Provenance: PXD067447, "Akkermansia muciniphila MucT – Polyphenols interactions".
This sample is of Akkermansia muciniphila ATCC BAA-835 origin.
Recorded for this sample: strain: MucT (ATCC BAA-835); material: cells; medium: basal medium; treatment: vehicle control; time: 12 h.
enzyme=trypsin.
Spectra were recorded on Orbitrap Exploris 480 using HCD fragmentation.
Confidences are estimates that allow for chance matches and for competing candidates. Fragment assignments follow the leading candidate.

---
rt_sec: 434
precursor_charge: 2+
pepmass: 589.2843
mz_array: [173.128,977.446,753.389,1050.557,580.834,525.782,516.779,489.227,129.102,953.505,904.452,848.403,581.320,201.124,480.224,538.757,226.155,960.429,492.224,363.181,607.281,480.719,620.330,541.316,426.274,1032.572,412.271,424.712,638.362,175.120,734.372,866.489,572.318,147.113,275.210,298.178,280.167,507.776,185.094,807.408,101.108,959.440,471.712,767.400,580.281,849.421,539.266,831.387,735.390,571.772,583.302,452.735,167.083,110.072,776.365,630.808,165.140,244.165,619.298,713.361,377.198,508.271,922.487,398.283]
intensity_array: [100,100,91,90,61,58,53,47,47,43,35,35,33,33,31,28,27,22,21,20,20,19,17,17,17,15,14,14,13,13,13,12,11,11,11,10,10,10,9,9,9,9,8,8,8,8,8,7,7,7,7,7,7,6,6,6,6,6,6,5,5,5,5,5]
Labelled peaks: 173.128 = a2, 977.446 = y8, 489.227 = y8 2+, 848.403 = y7, 201.124 = b2, 480.224 = y8-H2O 2+, 538.757 = y9 2+, 960.429 = y8-NH3, 492.224 = y4, 363.181 = y3, 480.719 = y8-NH3 2+, 620.330 = y5, 424.712 = y7 2+, 175.120 = y1, 734.372 = y6, 101.108 = imm(K), 959.440 = y8-H2O, 580.281 = p-H2O 2+, 831.387 = y7-NH3
Hits:
1. TVENNKEGMR (99%)
Precursor error: -1.4 ppm; Intensity explained: 39%; Backbone bonds with an ion: 8 of 9; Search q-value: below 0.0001; Taxon: Akkermansia muciniphila; Observed mass: 1176.554 Da; Order not shown by the fragments: G8-M9
Looks chimeric with: KPSIPDEHKK (2+), giving 147.113 = y1, 226.155 = b2, 275.210 = y2, 426.274 = b4, 753.389 = y6, 904.452 = b8, 953.505 = y8, 1050.557 = y9